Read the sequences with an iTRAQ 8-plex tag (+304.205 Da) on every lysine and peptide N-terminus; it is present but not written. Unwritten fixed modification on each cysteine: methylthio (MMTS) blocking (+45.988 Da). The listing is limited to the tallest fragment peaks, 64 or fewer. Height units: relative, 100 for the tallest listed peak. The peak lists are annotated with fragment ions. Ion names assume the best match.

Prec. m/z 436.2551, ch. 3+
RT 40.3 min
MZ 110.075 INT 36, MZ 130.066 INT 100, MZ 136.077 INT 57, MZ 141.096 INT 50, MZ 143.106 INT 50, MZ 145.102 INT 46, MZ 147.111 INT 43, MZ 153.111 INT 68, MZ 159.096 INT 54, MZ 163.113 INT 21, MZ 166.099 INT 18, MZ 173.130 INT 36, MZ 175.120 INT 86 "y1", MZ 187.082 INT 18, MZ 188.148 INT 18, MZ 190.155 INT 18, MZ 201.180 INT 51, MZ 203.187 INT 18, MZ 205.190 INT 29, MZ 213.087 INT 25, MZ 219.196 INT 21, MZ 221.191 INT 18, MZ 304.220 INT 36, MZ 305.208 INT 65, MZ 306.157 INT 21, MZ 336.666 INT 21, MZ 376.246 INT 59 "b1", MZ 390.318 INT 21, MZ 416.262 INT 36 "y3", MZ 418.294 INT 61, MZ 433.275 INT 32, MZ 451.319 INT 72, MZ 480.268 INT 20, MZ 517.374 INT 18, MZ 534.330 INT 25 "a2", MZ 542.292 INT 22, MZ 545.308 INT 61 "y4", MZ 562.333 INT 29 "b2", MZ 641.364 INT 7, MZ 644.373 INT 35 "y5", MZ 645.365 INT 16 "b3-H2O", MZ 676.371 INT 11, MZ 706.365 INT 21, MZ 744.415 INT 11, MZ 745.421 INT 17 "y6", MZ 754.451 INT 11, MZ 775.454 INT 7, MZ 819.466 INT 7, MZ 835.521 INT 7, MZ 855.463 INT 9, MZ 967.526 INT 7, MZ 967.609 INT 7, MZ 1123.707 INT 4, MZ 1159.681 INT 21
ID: AWTVEQLR (0.99)
Modifications: only the fixed ones
Formula: C52[13C]7H95N16[15N]O16
Theoretical neutral mass: 1305.7348 Da
Precursor error: +6.6 ppm
Intensity explained: 22%
Cleavages seen: 6 of 7
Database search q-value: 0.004
Organism: Homo sapiens
Precursor neutral mass: 1305.743 Da
Stretches of unproven order: Q6-L7

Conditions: The sample was sourced from Homo sapiens. Experimental condition: strain: Calu-3; material: cells. Digestion was done with trypsin. Acquisition instrument: TripleTOF 5600.